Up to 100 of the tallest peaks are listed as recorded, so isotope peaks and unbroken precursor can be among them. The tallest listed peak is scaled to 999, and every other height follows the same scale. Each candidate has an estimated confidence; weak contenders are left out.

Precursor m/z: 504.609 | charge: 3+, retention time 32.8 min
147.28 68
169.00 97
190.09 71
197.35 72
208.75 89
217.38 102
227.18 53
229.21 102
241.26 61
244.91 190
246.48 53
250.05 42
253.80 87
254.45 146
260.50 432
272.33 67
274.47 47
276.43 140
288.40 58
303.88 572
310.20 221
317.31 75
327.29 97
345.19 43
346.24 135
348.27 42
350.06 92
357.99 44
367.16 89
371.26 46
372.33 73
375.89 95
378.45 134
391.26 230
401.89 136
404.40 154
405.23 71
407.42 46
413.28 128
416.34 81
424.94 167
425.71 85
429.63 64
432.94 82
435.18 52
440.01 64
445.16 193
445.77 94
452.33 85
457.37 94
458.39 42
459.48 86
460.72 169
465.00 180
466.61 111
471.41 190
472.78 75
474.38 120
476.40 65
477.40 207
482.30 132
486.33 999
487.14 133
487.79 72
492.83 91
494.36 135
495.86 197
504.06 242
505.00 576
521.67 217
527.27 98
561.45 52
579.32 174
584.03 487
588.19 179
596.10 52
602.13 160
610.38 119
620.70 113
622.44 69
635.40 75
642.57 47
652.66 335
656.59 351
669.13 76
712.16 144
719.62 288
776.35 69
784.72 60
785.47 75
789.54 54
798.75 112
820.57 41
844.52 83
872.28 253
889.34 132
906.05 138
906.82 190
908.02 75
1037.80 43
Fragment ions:
346.24: y3+
303.88: y5++
656.59: y11++
404.40: b7++
584.03: b10++
527.27: b9++ or y9++
Call: VTMKYPSVFLNGR (strong)
Formula: C69H110N18O18S
Bonds covered: 4 of 12
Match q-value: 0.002
Protein match: Iron-regulated ABC transporter membrane component SufB (C8U37_11210, A0A2T5IIW4)
Location: 294-306

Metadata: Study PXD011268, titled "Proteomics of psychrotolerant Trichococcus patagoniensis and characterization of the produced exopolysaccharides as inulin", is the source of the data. Taxon: Trichococcus patagoniensis. Recorded for this sample: strain: DSM 18806T; material: cells; treatment: growth at 0 °C; extract: French press lysate, in-gel tryptic digest; fraction: gel slice b. Protease for the digest: trypsin. Acquired on LTQ Orbitrap with CID. Expect fragment mass errors of up to 0.5 m/z.